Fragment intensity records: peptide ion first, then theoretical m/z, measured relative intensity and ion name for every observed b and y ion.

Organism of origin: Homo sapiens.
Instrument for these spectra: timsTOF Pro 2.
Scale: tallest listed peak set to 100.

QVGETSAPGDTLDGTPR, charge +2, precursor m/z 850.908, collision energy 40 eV
414.198 : 49 [b4+]
430.241 : 91 [y4+]
673.315 : 71 [b7+]
759.400 : 91 [y7+]
874.427 : 85 [y8+]
1028.501 : 77 [y10+]
1287.618 : 100 [y13+]

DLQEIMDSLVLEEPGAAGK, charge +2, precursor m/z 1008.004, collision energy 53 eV
486.219 : 96 [b4+]
500.283 : 76 [y6+]
730.344 : 68 [b6+]
758.368 : 100 [y8+]
871.452 : 40 [y9+]
1285.663 : 34 [y13+]

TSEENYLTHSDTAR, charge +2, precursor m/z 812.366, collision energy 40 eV
347.204 : 40 [y3+]
447.172 : 57 [b4+]
549.263 : 33 [y5+]
561.215 : 43 [b5+]
686.322 : 57 [y6+]
724.278 : 23 [b6+]
787.369 : 58 [y7+]
837.362 : 32 [b7+]
900.453 : 100 [y8+]
1063.517 : 22 [y9+]
1177.560 : 37 [y10+]

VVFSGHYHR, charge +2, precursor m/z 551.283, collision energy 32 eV
312.178 : 27 [y2+]
475.241 : 45 [y3+]
612.300 : 74 [y4+]
627.325 : 27 [b6+]
669.322 : 51 [y5+]
756.354 : 100 [y6+]
903.422 : 47 [y7+]
1002.490 : 48 [y8+]